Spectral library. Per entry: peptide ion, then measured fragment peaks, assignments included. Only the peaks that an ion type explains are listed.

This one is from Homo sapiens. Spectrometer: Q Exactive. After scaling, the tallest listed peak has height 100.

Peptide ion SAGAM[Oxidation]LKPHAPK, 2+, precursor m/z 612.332
* 110.072/14 = Imm-H
* 129.102/17 = y1-18
* 131.082/17 = a2
* 147.113/14 = y1
* 159.076/11 = b2
* 216.098/20 = b3
* 226.155/15 = y2-18
* 235.120/10 = internal-PH
* 244.165/100 = y2
* 276.101/6 = internal-GAM[Oxidation]
* 287.134/13 = b4
* 306.158/6 = internal-PHA
* 315.202/21 = y3
* 416.163/7 = b5-18
* 434.175/6 = b5
* 434.253/10 = y4-18
* 437.269/6 = y8-64^2
* 469.268/6 = y8^2
* 501.299/20 = y10-64^2
* 533.297/30 = y10^2
* 549.316/35 = y5
* 580.332/58 = p-64^2
* 603.326/5 = p-18^2
* 677.414/11 = y6
* 790.491/14 = y7
* 873.534/7 = y8-64
* 909.462/6 = b9
* 916.499/17 = b10-64
* 937.530/6 = y8
* 980.497/23 = b10
P(correct): 0.99